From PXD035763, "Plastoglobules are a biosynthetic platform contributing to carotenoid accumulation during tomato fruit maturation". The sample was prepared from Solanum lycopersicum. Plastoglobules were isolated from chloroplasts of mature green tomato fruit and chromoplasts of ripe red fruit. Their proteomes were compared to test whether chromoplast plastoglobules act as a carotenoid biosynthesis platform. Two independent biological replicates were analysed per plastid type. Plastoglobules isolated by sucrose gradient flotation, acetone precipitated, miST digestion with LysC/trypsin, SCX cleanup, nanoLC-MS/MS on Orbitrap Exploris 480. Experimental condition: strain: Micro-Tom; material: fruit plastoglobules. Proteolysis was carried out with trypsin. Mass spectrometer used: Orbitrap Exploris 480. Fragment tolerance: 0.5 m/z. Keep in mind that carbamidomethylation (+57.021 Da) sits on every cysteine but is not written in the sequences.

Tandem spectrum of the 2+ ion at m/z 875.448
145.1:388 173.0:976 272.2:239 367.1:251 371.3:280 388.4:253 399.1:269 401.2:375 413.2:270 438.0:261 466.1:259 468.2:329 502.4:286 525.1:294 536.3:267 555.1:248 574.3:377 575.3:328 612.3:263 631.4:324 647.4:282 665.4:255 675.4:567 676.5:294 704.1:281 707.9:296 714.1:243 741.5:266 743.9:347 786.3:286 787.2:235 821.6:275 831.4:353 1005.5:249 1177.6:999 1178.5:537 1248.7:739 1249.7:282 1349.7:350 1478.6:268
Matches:
1. TAVETAGDTTQTSVQIK (99%)
Modified residues: none
Molecular formula: C72H124N20O30
Calculated monoisotopic mass: 1748.8792 Da
Explained intensity: 59%
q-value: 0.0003
From protein: COBRA C-terminal domain-containing protein (LOC101267739, A0A3Q7EES8)
Residues: 125-141
Observed mass: 1748.881 Da
Order not shown by the fragments: T1-A2, G7-D8, T9-Q11, S13-V14, Q15-K17
Marked peaks: y11 at 1177.6; b2 at 173.0; y12 at 1248.7; y6 at 675.4; y11 M+1 at 1178.5; a2 at 145.1; y5 at 574.3; b4 at 401.2; y13 at 1349.7; y6 M+1 at 676.5; y7-NH3 at 786.3; b5 at 502.4; y12 M+1 at 1249.7; y3-NH3 at 371.3; y14 at 1478.6; b7-H2O at 612.3; y3 at 388.4; y9 at 1005.5; b6-H2O at 555.1; b3 at 272.2